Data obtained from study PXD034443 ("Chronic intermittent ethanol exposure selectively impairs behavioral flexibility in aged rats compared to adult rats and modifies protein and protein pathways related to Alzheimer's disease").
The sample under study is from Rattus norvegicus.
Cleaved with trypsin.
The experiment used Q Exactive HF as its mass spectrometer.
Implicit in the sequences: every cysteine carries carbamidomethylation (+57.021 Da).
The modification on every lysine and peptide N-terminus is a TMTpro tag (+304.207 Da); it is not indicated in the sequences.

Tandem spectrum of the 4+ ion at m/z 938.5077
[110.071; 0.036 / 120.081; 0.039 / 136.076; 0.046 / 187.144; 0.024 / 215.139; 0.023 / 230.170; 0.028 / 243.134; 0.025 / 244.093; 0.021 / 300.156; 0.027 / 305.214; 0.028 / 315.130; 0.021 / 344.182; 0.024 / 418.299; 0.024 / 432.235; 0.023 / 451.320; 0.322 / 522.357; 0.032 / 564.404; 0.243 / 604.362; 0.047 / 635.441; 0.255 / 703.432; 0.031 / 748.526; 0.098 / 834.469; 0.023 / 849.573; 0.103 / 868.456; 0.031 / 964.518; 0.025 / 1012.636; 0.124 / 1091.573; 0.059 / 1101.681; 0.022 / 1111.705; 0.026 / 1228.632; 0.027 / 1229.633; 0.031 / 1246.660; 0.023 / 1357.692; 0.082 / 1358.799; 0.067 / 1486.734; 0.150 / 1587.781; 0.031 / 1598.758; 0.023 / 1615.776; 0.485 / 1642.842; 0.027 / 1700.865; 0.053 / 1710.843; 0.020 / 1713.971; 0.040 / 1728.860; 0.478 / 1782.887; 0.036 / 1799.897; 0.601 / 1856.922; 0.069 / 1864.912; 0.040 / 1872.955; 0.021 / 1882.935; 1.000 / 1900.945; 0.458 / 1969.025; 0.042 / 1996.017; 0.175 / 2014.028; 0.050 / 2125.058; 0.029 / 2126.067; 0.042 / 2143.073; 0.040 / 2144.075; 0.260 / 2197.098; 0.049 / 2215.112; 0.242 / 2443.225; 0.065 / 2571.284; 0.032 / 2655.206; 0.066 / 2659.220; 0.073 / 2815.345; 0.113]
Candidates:
  LADVMEQHQEELATIEALDAGAVYTLALK: high
Modifications: only the fixed ones
Calculated monoisotopic mass: 3750.0047 Da
Error: -0.8 ppm
Intensity explained: 27%
Backbone bonds with an ion: 13 of 28
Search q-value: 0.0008
Precursor neutral mass: 3750.002 Da
Stretches of unproven order: A2-D3, E6-Q7, Q9-A22
Identified fragments:
  110.071 imm H
  136.076 imm Y
  244.093 internal DAG
  300.156 internal ALD
  305.214 cleaved tag
  315.130 internal DAGA
  344.182 internal TIE
  418.299 b1
  451.320 y1
  564.404 y2
  604.362 b3
  635.441 y3
  703.432 b4
  748.526 y4
  834.469 b5
  849.573 y5
  1012.636 y6
  1091.573 b7
  1111.705 y7
  1228.632 b8
  1229.633 b8 iso1
  1710.843 b12-NH3
  1996.017 b15-NH3
  2125.058 b16-NH3
  2126.067 b16-NH3 iso1